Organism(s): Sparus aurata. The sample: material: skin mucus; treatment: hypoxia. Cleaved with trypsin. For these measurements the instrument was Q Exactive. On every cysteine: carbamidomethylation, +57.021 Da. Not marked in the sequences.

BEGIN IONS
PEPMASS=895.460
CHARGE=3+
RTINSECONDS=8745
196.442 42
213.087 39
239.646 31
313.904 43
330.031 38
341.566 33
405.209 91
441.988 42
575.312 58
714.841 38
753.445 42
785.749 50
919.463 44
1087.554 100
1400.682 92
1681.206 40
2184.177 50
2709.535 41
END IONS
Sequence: LGVEAVIALMEASPDTPACAIGLSGNK (low)
Measured neutral mass: 2683.358 Da
Peak assignments:
405.21 y4
575.31 y6
919.46 y9
1087.55 y11
1400.68 y14
753.45 b8
213.09 int(PD)